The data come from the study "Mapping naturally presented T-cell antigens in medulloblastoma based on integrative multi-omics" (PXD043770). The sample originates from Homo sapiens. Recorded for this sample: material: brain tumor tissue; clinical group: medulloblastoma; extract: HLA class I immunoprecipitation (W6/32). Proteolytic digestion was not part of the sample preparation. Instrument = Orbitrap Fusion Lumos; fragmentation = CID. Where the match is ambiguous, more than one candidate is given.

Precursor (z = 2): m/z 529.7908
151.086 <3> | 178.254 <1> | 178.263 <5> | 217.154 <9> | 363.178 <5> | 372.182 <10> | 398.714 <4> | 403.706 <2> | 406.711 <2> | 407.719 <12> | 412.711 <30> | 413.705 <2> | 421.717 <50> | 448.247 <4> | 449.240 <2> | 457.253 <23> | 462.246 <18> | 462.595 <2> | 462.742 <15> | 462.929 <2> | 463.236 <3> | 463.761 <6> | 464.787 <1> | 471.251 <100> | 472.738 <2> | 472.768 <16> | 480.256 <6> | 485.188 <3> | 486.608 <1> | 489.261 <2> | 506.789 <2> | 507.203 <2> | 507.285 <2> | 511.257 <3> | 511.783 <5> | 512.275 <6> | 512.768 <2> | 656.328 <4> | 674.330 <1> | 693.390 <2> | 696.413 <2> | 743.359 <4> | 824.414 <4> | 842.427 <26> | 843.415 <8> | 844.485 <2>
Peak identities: 217.154: y2, 363.178: b6-18^2, 372.182: b6^2, 412.711: b7-18^2, 421.717: b7^2, 462.246: b8-18^2, 462.742: b8-17^2, 463.761: y8-18^2, 471.251: b8^2, 472.768: y8^2, 656.328: b5, 696.413: y6, 743.359: b6, 824.414: b7-18, 842.427: b7
Candidate peptides: {"NTFRHSVVV": "99%"}
Elemental formula: C47H75N15O13
Calculated monoisotopic mass: 1057.5669 Da
Share of listed intensity explained: 72%
Cleavages seen: 6 of 8
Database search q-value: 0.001
Protein: Cellular tumor antigen p53 (TP53, P04637)
Taxon: Homo sapiens
Order not shown by the fragments: T2-F3, R4-H5